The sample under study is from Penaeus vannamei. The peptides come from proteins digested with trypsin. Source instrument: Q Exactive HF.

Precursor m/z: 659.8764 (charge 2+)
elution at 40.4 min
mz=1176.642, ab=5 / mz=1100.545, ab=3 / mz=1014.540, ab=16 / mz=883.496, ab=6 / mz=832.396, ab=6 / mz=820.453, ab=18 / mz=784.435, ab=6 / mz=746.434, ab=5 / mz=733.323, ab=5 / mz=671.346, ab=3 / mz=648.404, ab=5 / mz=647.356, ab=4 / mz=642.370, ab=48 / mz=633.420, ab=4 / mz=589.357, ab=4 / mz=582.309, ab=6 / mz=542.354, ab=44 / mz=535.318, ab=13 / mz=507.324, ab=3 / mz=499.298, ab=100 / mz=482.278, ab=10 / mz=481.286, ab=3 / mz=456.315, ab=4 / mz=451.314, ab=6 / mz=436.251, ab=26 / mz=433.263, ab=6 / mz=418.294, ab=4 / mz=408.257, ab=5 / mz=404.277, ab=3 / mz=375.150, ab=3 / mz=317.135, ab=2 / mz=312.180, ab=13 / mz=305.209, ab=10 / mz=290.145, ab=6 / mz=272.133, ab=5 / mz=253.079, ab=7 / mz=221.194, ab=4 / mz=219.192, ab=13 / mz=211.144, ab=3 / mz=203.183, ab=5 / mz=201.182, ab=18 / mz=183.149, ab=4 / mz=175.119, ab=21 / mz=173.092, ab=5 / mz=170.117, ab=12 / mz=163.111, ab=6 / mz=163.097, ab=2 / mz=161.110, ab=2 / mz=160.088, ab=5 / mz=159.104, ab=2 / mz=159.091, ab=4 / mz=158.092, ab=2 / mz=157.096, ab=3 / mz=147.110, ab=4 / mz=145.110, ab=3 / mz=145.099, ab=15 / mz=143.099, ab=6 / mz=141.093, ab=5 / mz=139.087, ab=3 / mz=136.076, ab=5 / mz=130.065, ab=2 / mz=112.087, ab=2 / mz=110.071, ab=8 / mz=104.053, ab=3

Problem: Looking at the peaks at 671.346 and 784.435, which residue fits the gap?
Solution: The gap comes to 113.089. The residue that fits is leucine or isoleucine (L/I), residue mass 113.084.

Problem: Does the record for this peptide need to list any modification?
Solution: Yes, it bears an iTRAQ 8-plex tag on the N-terminus.

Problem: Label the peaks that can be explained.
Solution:
- immonium M, 104.05
- immonium R-NH3, 112.09
- y1-NH3, 158.09
- y1, 175.12
- y2-NH3, 272.13
- tag ion, 305.21
- a1, 408.26
- b1, 436.25
- y4-H2O, 481.29
- y4, 499.30
- a2, 507.32
- b2, 535.32
- b3, 648.40
- y6, 671.35
- y7, 784.44
- b5, 820.45
- y8, 883.50

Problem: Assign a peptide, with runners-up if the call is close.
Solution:
- (+304.21)-MVIGDPLNR (98%)

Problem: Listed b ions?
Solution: b1, b2, b3 and b5.

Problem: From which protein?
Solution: 10-formyltetrahydrofolate dehydrogenase (C7M84_014802, A0A3R7PD39), residues 745 to 753.

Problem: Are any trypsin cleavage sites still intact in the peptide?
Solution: No missed sites.

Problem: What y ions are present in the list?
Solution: y1, y4, y6, y7 and y8.